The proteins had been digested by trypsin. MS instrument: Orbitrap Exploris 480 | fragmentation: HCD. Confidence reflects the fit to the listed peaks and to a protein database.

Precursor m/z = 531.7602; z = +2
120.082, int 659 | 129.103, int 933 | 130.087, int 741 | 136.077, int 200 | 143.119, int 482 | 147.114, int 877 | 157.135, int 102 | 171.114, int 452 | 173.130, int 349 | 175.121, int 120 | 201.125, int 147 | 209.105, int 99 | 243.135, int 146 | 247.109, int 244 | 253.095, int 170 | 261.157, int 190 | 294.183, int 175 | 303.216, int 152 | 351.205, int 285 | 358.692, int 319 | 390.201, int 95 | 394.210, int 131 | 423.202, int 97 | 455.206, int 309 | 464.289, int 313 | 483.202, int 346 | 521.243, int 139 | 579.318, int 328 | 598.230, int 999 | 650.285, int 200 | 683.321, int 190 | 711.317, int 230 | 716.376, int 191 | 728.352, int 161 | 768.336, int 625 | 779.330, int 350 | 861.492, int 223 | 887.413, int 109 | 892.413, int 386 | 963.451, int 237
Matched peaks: y1 at 147.114; y2 at 261.157; y3 at 390.201; y4 at 521.243; y5 at 650.285; y6 at 779.330; y7 at 892.413; y8 at 963.451; b2 at 171.114; y1-18 at 129.103; y1-17 at 130.087; a2 at 143.119
Interpretation: VALEEMENK
Match probability: 99%
Other possibilities: n/a
Calculated monoisotopic mass: 1061.5063 Da; Share of listed intensity explained: 41%; Bond coverage: 8 of 8; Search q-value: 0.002; Observed mass: 1061.506 Da